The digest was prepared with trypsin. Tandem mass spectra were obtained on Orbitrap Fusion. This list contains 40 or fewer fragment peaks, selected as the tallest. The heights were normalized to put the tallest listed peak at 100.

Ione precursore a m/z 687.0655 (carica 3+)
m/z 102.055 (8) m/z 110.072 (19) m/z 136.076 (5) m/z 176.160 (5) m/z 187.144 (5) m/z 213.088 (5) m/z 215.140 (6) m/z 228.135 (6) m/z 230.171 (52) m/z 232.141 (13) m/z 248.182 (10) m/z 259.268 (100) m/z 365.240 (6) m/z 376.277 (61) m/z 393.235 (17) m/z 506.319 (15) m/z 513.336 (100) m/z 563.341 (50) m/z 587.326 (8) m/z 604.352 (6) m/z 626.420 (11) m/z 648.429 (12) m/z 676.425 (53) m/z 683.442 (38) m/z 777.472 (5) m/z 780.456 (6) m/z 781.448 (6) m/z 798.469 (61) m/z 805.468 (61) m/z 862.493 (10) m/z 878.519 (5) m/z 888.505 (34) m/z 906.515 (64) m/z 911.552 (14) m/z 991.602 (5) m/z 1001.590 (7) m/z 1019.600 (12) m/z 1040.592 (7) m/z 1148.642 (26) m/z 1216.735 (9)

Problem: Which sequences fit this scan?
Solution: [TMT6plex]-YLGIETLEIN[Deamidated]GIHK[TMT6plex]
ID confidence: confident, 99%

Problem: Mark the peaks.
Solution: imm E 102.06, imm H 110.07, imm Y 136.08, int(TL-CO) 187.14, int(TL) 215.14, cleaved tag 230.17, a_1 365.24, y_1 376.28, b_1 393.24, b_2 506.32, y_2 513.34, b_3 563.34, y_3 626.42, a_4 648.43, b_4 676.43, y_4 683.44, a_5 777.47, y_5-NH3 781.45, y_5 798.47, b_5 805.47, a_6 878.52, b_6-H2O 888.51, b_6 906.52, y_6 911.55, a_7 991.60, b_7-H2O 1001.59, b_7 1019.60, y_7 1040.59, b_8 1148.64

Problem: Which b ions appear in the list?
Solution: b1, b2, b3, b4, b5, b6, b7 and b8.

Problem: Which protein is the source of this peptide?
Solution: Transcription-repair-coupling factor (mfd, P37474), residues 516 to 529.

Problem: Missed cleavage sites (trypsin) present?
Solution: No missed cleavages.

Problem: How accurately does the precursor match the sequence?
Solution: Theory gives m/z 687.0662; the error is then -1.0 ppm.